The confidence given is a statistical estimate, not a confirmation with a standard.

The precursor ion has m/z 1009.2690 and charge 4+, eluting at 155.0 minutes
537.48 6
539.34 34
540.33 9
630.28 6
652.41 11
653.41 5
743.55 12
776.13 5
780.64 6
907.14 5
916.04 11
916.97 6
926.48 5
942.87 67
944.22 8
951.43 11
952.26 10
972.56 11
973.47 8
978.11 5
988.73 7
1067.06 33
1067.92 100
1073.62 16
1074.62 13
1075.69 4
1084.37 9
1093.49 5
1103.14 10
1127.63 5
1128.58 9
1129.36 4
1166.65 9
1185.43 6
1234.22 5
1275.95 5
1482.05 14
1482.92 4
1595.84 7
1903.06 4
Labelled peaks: 539.34 -> y5, 652.41 -> y6, 780.64 -> y8, 776.13 -> y15^2, 1067.06 -> y21^2, 1595.84 -> y31^2, 630.28 -> b4, 743.55 -> b5, 972.56 -> b7, 1073.62 -> b8, 537.48 -> b8^2, 916.04 -> b15^2, 951.43 -> b16^2, 1128.58 -> b20^2, 1084.37 -> b19-H2O^2, 540.33 -> y5+i, 653.41 -> y6+i, 973.47 -> b7+i, 1074.62 -> b8+i
Candidate peptides:
1. [TMT6plex]-TEAVLTQTPEGEEDTAPSVALDPC[Carbamidomethyl]LGLTEGALPGPLR, probability 0.90
Modifications: a TMT 6/10/11-plex tag on the N-terminus and carbamidomethylation on C24
Molecular formula: C171[13C]4H286N43[15N]O62S
Calculated monoisotopic mass: 4033.0404 Da
Explained intensity: 44%
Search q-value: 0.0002
Protein's organism: Paratrimastix pyriformis

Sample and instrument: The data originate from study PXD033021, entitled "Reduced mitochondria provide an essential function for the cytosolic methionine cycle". The sample material stems from Paratrimastix pyriformis. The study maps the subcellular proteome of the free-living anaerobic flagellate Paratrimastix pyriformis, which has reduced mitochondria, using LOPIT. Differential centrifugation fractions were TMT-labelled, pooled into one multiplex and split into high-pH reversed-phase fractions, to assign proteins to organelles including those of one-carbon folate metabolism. Conditions of this sample: material: cells; tmt channels: differential centrifugation subcellular fractions (LOPIT). Digest: trypsin. Setup: Orbitrap Fusion, CID. Fragment m/z values are accurate only to about 0.5.